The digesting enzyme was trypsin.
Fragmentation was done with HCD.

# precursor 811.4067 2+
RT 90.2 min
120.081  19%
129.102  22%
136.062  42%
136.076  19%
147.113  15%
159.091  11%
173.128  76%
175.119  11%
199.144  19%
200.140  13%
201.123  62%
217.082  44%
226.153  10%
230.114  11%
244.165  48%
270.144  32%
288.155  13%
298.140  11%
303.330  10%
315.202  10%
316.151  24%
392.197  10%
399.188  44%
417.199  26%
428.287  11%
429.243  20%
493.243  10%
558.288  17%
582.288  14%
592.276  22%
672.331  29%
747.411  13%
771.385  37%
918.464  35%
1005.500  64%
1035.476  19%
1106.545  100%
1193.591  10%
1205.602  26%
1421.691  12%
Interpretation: SLSEVTSFVNENAPK
Probability correct: 0.99
PTMs: none
Calculated monoisotopic mass: 1620.7995 Da
Intensity explained: 70%
Cleavages seen: 12 of 14
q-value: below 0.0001
Neutral mass: 1620.799 Da
Stretches of unproven order: S1-L2, F8-V9
Assignments: 120.081 is immonium F | 129.102 is y1-H2O | 147.113 is y1 | 173.128 is a2 | 201.123 is b2 | 217.082 is int(SE) | 226.153 is y2-H2O | 244.165 is y2 | 270.144 is b3-H2O | 288.155 is b3 | 298.140 is int(SEV-H2O) | 315.202 is y3 | 316.151 is int(SEV) | 399.188 is b4-H2O | 417.199 is b4 | 429.243 is y4 | 558.288 is y5 | 672.331 is y6 | 918.464 is y8 | 1005.500 is y9 | 1106.545 is y10 | 1421.691 is y13